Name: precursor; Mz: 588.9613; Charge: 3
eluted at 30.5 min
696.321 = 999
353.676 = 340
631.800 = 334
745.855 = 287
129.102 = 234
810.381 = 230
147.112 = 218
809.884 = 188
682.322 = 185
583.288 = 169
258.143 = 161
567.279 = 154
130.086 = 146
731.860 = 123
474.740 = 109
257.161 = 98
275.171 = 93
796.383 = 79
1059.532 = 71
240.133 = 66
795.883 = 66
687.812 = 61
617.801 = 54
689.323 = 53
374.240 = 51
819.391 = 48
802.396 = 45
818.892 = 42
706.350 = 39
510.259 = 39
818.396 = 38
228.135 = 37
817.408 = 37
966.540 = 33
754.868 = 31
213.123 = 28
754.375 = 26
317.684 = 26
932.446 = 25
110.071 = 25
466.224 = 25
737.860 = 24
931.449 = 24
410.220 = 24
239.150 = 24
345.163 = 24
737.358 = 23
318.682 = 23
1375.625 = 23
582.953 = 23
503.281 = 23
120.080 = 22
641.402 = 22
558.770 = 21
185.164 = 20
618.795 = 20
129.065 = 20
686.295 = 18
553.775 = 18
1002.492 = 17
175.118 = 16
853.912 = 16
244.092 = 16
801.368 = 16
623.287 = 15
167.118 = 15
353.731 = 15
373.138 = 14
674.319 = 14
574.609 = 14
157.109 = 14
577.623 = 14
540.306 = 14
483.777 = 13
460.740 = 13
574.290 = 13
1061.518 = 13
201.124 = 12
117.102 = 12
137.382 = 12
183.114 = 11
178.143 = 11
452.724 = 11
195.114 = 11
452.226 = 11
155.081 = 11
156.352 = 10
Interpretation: RRMFDLEANEEVQK (99%)
Formula: C74H121N23O25S; Monoisotopic mass: 1763.8625 Da; Error: -0.2 ppm; Bonds covered: 10 of 13; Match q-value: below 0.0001; Protein match: A-type potassium channel modulatory protein DPP6 (Dpp6, Q9Z218); Protein positions: 510-523; Taxon: Mus musculus; Precursor neutral mass: 1763.862 Da; Residues whose order the peaks leave open: M3-D5
Fragment matches:
- 120.08: F immonium
- 129.10: y1-H2O
- 130.09: y1-NH3
- 147.11: y1
- 157.11: b2++
- 228.14: int. VQ
- 244.09: int. NE
- 257.16: y2-H2O
- 258.14: y2-NH3
- 275.17: y2
- 345.16: b5-NH3++
- 353.68: b5++
- 374.24: y3
- 410.22: b6++
- 466.22: b7-NH3++
- 474.74: b7++
- 503.28: y4
- 510.26: b8++
- 558.77: b9-NH3++
- 567.28: b9++
- 574.29: b4-NH3
- 582.95: precursor-H2O+++
- 583.29: precursor-NH3+++
- 623.29: b10-NH3++
- 631.80: b10++
- 687.81: b11-NH3++
- 689.32: b5-NH3
- 696.32: b11++
- 706.35: b5
- 745.86: b12++
- 795.88: y13-H2O++
- 796.38: y13-H2O++ iso1
- 801.37: b13-NH3++
- 802.40: b6-NH3
- 809.88: b13++
- 810.38: b13++ iso1
- 817.41: y7
- 931.45: b7-NH3
- 932.45: b7-NH3 iso1
- 1059.53: y9

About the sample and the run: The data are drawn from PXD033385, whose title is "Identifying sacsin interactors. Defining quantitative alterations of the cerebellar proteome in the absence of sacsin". Species listed for the study: Homo sapiens and Mus musculus. Mouse cerebellum lysed in 8 M urea, in-solution trypsin digestion, label-free nLC-ESI-MS/MS on Orbitrap Exploris 480; sacsin immunoprecipitation eluates from differentiated SH-SY5Y cells analysed on Q Exactive HF. The sample: strain: C57BL/6; material: cerebellum; genotype: wild type; extract: whole tissue lysate (8 M urea); method: Orbitrap Exploris 480. Enzyme used for proteolysis: trypsin. Peptide fragmentation: HCD.